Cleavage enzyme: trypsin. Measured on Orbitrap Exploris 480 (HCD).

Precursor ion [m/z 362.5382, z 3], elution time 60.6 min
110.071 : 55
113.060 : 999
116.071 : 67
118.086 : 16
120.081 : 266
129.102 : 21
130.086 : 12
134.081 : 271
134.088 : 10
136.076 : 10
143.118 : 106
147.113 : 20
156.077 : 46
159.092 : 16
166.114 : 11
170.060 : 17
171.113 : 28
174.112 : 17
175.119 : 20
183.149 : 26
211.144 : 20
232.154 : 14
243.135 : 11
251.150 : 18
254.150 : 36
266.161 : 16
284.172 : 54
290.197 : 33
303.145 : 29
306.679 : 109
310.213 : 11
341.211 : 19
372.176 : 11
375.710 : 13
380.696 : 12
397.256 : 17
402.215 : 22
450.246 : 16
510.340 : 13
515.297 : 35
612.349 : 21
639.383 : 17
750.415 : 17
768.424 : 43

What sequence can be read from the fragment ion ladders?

The precursor is at m/z 362.5382, its charge is 3+, and its neutral mass is 1084.593 Da.

y series, C-terminal residue first, counted from water plus a proton (19.018):
y1 147.113: +128.095 = K
y2 284.172: +137.059 = H
y3 397.256: +113.084 = L/I
y4 510.340: +113.084 = L/I
y5 639.383: +129.043 = E
y6 768.424: +129.041 = E
Subtracting the last y ion from MH+: 317.18 = unidentified residues

From these steps alone: (317.18 Da)EELLHK. Leu and Ile weigh the same, so both are written L.

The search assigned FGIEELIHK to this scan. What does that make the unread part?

Gap 317.18 -> FGI (317.174)
The whole peptide comes to 1084.592 Da, against 1084.593 measured.

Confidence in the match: very high, 99%
Peak annotations:
120.081,imm. F
110.071,imm. H
284.172,y2
768.424,y6
129.102,y1-H2O
147.113,y1
750.415,y6-H2O
639.383,y5
397.256,y3
266.161,y2-H2O
375.710,y6-H2O++
510.340,y4
130.086,y1-NH3